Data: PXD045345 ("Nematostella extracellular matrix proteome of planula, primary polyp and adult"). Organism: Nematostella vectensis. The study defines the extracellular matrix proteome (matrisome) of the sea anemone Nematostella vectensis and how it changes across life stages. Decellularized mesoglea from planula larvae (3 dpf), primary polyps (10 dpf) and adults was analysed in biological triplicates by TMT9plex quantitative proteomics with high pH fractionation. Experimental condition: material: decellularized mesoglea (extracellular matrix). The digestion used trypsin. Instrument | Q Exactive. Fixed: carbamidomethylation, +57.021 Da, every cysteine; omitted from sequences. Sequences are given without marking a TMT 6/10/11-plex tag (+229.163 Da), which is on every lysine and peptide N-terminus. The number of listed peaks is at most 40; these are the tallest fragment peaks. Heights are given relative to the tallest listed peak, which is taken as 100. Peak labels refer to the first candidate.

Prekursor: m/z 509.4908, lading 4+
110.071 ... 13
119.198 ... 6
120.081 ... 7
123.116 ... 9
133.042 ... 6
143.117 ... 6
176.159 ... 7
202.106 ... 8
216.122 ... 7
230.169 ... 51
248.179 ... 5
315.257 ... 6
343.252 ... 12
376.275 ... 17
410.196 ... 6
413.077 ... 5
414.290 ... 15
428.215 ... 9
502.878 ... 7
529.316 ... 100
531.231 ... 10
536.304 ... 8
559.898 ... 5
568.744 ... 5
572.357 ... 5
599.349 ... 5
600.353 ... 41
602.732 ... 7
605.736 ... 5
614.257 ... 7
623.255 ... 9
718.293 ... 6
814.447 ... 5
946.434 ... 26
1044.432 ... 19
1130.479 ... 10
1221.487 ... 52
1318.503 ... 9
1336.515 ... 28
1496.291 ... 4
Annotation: b(3) at 529.32 | y(7) at 1221.49 | tag ion at 230.17 | b(4) at 600.35 | y(8) at 1336.52 | y(6)-NH3 at 1044.43 | y(1) at 376.28 | b(2) at 414.29 | b(1) at 343.25 | y(6)++ at 531.23 | y(8)-H2O at 1318.50 | y(2) at 536.30 | y(7)-NH3++ at 602.73 | imm(C(cam)) at 133.04 | y(9)++ at 718.29 | a(1) at 315.26 | a(4) at 572.36 | b(6) at 814.45
Proposed peptide: IADAVDCDVLCCK, carrying a potassium ion in place of a proton (+37.956 Da) at an undetermined site [90%]
Protein match: Uncharacterized protein (NEMVEDRAFT_v1g198603, A7RKX1) | Precursor neutral mass: 2033.934 Da